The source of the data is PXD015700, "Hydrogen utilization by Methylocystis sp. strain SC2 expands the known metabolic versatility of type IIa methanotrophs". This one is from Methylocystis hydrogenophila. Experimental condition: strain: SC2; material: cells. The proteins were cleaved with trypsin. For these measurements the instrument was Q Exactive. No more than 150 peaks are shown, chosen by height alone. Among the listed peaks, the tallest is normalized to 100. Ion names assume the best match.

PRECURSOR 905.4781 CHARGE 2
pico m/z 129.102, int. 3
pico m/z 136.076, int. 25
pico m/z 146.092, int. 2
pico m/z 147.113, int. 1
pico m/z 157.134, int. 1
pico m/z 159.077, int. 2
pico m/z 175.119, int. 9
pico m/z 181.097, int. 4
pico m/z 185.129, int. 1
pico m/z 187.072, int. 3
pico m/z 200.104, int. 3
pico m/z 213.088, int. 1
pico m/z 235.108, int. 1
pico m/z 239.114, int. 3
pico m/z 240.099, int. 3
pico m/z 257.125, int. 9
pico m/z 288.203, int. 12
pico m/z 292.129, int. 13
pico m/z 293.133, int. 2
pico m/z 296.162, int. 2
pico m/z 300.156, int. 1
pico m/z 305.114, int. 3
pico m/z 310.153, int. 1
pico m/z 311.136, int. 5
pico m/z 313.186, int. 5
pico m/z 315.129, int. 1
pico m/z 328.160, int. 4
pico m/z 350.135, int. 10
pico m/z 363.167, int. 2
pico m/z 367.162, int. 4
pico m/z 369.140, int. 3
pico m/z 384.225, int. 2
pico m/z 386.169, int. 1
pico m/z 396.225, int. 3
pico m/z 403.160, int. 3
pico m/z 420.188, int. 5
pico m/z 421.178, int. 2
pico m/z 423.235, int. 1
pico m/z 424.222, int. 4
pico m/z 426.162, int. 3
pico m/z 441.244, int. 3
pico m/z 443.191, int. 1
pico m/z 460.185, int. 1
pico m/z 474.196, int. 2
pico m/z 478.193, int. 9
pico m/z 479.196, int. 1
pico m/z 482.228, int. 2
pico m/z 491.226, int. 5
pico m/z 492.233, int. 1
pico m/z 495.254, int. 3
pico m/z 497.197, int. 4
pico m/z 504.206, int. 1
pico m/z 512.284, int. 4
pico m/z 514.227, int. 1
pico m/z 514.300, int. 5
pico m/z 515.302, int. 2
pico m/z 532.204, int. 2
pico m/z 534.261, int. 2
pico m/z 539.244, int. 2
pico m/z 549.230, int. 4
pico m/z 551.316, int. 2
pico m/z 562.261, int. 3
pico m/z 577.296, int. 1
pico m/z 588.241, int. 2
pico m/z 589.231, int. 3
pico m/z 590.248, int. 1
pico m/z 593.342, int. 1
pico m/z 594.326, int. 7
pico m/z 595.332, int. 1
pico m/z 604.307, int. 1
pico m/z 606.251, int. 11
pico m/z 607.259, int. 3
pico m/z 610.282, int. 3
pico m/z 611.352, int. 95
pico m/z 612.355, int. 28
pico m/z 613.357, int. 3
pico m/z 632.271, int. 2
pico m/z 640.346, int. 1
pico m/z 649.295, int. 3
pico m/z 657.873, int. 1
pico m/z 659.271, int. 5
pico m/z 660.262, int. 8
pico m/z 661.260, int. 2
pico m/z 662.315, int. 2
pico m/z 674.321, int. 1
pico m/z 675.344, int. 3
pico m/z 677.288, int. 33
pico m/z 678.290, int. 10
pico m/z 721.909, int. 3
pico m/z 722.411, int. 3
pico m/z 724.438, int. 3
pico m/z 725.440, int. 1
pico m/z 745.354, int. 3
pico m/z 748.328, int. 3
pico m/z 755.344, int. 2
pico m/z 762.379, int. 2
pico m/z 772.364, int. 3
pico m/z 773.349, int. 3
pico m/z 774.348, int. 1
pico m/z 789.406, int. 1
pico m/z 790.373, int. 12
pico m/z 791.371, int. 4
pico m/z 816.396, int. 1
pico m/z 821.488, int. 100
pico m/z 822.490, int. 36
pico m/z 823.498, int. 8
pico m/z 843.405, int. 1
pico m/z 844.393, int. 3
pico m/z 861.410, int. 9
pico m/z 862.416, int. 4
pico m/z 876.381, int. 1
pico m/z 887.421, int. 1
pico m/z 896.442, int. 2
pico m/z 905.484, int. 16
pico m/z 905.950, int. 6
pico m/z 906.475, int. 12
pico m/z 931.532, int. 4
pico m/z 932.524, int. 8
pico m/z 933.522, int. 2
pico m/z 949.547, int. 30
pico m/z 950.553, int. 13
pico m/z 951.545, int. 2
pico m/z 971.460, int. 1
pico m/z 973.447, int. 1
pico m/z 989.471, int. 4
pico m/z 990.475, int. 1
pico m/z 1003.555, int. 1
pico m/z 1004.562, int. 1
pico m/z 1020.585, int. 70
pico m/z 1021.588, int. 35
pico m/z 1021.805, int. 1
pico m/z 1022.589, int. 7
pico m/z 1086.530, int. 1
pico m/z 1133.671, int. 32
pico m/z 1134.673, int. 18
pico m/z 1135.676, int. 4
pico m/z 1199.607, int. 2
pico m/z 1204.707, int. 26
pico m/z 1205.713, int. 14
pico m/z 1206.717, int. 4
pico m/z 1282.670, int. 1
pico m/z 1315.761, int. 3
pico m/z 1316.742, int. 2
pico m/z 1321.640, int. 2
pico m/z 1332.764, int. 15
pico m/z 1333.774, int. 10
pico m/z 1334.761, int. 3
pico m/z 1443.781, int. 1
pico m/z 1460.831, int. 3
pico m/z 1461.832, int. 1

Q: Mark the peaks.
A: 175.119 = y1 | 288.203 = y2 | 514.300 = y4 | 611.352 = y5 | 724.438 = y6 | 821.488 = y7 | 949.547 = y8 | 1020.585 = y9 | 1133.671 = y10 | 1204.707 = y11 | 1332.764 = y12 | 1460.831 = y13 | 187.072 = b2 | 350.135 = b3 | 478.193 = b4 | 606.251 = b5 | 677.288 = b6 | 790.373 = b7 | 861.410 = b8 | 989.471 = b9 | 1086.530 = b10 | 1199.607 = b11 | 593.342 = y5-H2O | 594.326 = y5-NH3 | 931.532 = y8-H2O | 932.524 = y8-NH3 | 1003.555 = y9-NH3 | 721.909 = y13-H2O^2 | 460.185 = b4-H2O | 588.241 = b5-H2O | 589.231 = b5-NH3 | 660.262 = b6-NH3 | 772.364 = b7-H2O | 773.349 = b7-NH3 | 843.405 = b8-H2O | 844.393 = b8-NH3 | 971.460 = b9-H2O | 159.077 = a2 | 649.295 = a6 | 762.379 = a7 | 905.484 = prec^2 | 157.134 = int(AI-CO) | 185.129 = int(AI) | 200.104 = int(QA) | 235.108 = int(AY) | 257.125 = int(QQ) | 292.129 = int(YQ) | 313.186 = int(QAI) | 328.160 = int(QQA) | 363.167 = int(AYQ) | 384.225 = int(QAIA) | 420.188 = int(YQQ) | 441.244 = int(QQAI) | 491.226 = int(AYQQ) | 136.076 = immonium Y | 293.133 = int(YQ) iso1 | 479.196 = b4 iso1 | 492.233 = int(AYQQ) iso1 | 515.302 = y4 iso1 | 595.332 = y5-NH3 iso1 | 607.259 = b5 iso1 | 612.355 = y5 iso1 | 613.357 = y5 iso2 | 661.260 = b6-NH3 iso1 | 678.290 = b6 iso1 | 722.411 = y13-H2O^2 iso1 | 725.440 = y6 iso1 | 774.348 = b7-NH3 iso1 | 791.371 = b7 iso1 | 822.490 = y7 iso1 | 823.498 = y7 iso2 | 862.416 = b8 iso1 | 933.522 = y8-NH3 iso1 | 950.553 = y8 iso1 | 990.475 = b9 iso1 | 1004.562 = y9-NH3 iso1 | 1021.588 = y9 iso1 | 1022.589 = y9 iso2 | 1134.673 = y10 iso1 | 1135.676 = y10 iso2 | 1205.713 = y11 iso1 | 1206.717 = y11 iso2 | 1333.774 = y12 iso1 | 1461.832 = y13 iso1

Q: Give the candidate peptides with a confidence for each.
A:
  DAYQQAIAQPLPPEIR [0.99]

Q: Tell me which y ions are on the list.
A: y1, y2, y4, y5, y6, y7, y8, y9, y10, y11, y12 and y13.

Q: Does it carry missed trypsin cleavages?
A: Zero.

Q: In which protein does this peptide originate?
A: PA2169 family four-helix-bundle protein (EHO51_08470, A0A3G8M7H5, Methylocystis rosea), residues 107 to 122; the same sequence is also encoded elsewhere (other genes: 1).

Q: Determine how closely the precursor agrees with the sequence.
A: Calculation gives m/z 905.4783, hence an error of -0.2 ppm.